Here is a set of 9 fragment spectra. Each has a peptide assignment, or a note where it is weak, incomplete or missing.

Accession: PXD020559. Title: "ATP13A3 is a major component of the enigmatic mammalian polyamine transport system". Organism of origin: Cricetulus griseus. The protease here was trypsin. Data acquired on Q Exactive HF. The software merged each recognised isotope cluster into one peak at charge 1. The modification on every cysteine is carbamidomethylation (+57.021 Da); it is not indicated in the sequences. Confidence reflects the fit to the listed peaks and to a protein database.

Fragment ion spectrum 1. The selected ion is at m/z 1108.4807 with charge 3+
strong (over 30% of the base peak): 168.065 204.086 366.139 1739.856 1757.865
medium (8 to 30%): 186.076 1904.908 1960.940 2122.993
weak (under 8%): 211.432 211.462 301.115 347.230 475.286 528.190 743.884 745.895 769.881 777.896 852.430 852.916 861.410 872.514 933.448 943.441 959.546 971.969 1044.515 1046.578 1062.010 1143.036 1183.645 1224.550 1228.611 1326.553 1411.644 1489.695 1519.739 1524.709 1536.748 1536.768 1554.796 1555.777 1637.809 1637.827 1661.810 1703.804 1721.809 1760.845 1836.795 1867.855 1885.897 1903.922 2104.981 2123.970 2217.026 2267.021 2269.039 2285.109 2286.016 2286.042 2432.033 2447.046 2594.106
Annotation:
347.230: y3 +ISK
475.286: y4 +Q
872.514: y9
959.546: y10 +S
1046.578: y11 +S
1183.645: y12 +H
168.065: HexNAc-2H2O oxonium
186.076: HexNAc-H2O oxonium
204.086: HexNAc oxonium
366.139: HexHexNAc oxonium
528.190: Hex2HexNAc oxonium
777.896: Y0^2
1062.010: Y3^2
1143.036: Y4^2
1554.796: Y0
1757.865: Y1
1903.922: Y1+Fuc
1960.940: Y2
2122.993: Y3
Match: EAGN(+1768.64)HSSGAGLVQISK
Match probability: 0.90
Organism: Cricetulus griseus

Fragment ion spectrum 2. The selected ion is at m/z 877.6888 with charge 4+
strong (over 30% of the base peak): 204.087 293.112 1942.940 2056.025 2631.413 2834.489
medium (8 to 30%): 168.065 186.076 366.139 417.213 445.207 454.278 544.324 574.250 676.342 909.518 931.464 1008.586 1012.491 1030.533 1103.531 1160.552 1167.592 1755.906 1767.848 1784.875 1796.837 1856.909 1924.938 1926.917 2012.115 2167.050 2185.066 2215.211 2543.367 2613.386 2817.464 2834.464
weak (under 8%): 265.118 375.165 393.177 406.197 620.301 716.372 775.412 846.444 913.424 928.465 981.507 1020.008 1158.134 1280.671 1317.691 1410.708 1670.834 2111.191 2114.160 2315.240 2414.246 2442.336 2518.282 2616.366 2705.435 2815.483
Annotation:
454.278: y4
909.518: y8
1008.586: y9 +V
2012.115: y18
2111.191: y19 +V
393.177: b4
620.301: b6 +QV
981.507: b9 +TFL
2414.246: b22
375.165: b4-H2O
168.065: HexNAc-2H2O oxonium
186.076: HexNAc-H2O oxonium
204.087: HexNAc oxonium
366.139: HexHexNAc oxonium
2631.413: Y0
2834.489: Y1
Match: GAYTQVTFLAKNDTIVNELVHVAK carrying about 876 Da of N-glycan of unsettled composition
Match probability: 0.90

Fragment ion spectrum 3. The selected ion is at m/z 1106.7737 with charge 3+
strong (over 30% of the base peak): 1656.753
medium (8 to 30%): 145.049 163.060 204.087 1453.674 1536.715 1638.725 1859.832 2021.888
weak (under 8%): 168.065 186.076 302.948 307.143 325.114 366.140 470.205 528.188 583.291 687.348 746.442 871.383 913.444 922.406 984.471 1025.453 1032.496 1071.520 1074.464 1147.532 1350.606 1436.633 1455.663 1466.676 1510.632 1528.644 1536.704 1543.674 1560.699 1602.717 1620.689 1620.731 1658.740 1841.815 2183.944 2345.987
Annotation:
307.143: y2 +CK
470.205: y3 +Y
583.291: y4 +L
1025.453: y8
871.383: b8
984.471: b9 +L
1147.532: b10 +Y
168.065: HexNAc-2H2O oxonium
186.076: HexNAc-H2O oxonium
204.087: HexNAc oxonium
366.140: HexHexNAc oxonium
528.188: Hex2HexNAc oxonium
1453.674: Y0
1656.753: Y1
1859.832: Y2
2021.888: Y3
2183.944: Y4
2345.987: Y5
Match: N(+1864.63)ASRPTEDLYCK
Match probability: 0.90
Organism: Cricetulus griseus

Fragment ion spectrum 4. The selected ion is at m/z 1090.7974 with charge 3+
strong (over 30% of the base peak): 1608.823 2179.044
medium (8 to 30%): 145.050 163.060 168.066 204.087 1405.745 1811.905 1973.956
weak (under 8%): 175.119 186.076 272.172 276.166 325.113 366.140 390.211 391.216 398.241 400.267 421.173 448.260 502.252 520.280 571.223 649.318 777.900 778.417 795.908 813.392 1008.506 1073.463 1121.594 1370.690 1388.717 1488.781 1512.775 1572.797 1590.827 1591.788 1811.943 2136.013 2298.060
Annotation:
175.119: y1 +R
272.172: y2 +P
400.267: y3 +K
778.417: y6 +NTY
1008.506: y8 +TE
1121.594: y9 +L
398.241: b4
168.066: HexNAc-2H2O oxonium
186.076: HexNAc-H2O oxonium
204.087: HexNAc oxonium
366.140: HexHexNAc oxonium
1405.745: Y0
1608.823: Y1
1811.905: Y2
1973.956: Y3
2136.013: Y4
2298.060: Y5
Match: GLN(+1864.63)LTENTYKPR
Match probability: 0.90
Organism: Cricetulus griseus

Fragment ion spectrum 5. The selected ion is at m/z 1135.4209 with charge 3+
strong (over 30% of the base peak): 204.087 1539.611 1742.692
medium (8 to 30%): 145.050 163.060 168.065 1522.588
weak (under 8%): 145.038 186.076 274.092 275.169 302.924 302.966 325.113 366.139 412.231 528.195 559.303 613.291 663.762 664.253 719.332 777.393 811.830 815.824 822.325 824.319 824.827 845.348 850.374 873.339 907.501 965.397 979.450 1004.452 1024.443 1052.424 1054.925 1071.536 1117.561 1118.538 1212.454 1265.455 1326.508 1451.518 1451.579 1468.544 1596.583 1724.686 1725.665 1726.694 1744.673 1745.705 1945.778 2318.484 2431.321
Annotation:
275.169: y2 +QK
412.231: y3 +H
559.303: y4 +F
719.332: y5 +C
850.374: y6 +M
965.397: y7 +D
1052.424: y8 +S
1212.454: y9 +C
1326.508: y10 +N
663.762: y10^2
1265.455: b10
168.065: HexNAc-2H2O oxonium
186.076: HexNAc-H2O oxonium
204.087: HexNAc oxonium
366.139: HexHexNAc oxonium
528.195: Hex2HexNAc oxonium
1539.611: Y0
1742.692: Y1
1945.778: Y2
Match: VNNCSDMCFHQK, carrying an N-glycan of composition HexNAc2Hex9 (+1864.634 Da) at an undetermined site
Match probability: 0.90

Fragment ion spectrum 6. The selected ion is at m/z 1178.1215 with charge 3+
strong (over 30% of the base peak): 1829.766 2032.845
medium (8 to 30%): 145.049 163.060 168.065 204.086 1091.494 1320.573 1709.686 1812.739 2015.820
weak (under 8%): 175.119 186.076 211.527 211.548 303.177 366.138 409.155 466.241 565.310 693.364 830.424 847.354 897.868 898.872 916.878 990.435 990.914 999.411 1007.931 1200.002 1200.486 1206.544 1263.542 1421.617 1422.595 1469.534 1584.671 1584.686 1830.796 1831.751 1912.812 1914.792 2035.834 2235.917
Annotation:
175.119: y1 +R
303.177: y2 +Q
466.241: y3 +Y
565.310: y4 +V
693.364: y5 +Q
830.424: y6 +H
1091.494: y8 +TC
1206.544: y9 +D
1263.542: y10 +G
1320.573: y11 +G
1421.617: y12 +T
1584.686: y13 +Y
409.155: b3 +MNY
168.065: HexNAc-2H2O oxonium
186.076: HexNAc-H2O oxonium
204.086: HexNAc oxonium
366.138: HexHexNAc oxonium
1829.766: Y0
2032.845: Y1
2235.917: Y2
Match: MN(+1702.58)YTGGDTCHQVYQR
Match probability: 0.90

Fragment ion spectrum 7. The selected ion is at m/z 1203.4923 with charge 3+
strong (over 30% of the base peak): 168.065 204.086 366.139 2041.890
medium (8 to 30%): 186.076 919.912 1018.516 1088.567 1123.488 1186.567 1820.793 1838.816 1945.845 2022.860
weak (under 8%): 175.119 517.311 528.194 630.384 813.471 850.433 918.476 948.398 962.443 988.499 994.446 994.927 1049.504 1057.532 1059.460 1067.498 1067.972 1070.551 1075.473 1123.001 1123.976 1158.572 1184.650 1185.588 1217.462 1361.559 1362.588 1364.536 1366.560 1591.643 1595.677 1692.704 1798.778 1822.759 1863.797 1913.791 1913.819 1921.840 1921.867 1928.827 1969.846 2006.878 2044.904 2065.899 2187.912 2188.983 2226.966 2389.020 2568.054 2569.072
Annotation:
1595.677: y13
1217.462: b10
1364.536: b11 +F
1591.643: b13 +NL
1692.704: b14 +T
168.065: HexNAc-2H2O oxonium
186.076: HexNAc-H2O oxonium
204.086: HexNAc oxonium
366.139: HexHexNAc oxonium
528.194: Hex2HexNAc oxonium
919.912: Y0^2
1123.001: Y2^2
1838.816: Y0
2041.890: Y1
2187.912: Y1+Fuc
2569.072: Y4
Match: KDTCAQECSHFNLTK carrying about 1769 Da of N-glycan of unsettled composition, taking the precursor as the M+1 isotope peak
Match probability: 0.90

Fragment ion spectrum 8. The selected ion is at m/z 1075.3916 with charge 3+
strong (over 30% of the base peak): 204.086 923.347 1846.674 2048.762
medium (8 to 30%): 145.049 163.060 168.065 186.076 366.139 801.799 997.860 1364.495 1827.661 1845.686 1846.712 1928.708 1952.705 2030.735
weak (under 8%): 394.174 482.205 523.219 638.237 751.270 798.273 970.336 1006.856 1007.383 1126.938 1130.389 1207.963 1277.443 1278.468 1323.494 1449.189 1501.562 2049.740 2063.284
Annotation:
394.174: y3 +SCK
523.219: y4 +E
638.237: y5 +D
798.273: y6 +C
1130.389: y9 +CTA
1277.443: y10 +F
1364.495: y11 +S
1501.562: y12 +H
751.270: y12^2
801.799: y13^2 +T
482.205: b4
1323.494: b11
168.065: HexNAc-2H2O oxonium
186.076: HexNAc-H2O oxonium
204.086: HexNAc oxonium
366.139: HexHexNAc oxonium
923.347: Y0^2
1845.686: Y0
2048.762: Y1
Match: N(+1378.48)ETHSFCTACDESCK
Match probability: 0.90

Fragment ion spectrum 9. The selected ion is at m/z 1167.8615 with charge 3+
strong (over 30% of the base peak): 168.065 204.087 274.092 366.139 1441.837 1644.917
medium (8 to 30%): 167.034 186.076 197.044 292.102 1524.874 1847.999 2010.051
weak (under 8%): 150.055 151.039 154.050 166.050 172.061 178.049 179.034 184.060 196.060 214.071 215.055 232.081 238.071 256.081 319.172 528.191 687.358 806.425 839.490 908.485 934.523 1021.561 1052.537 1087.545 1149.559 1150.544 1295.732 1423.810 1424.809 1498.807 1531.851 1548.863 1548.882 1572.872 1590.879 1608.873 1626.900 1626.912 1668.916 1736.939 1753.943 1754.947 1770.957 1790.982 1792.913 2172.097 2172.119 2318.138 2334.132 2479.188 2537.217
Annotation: no assignments
Match: not identified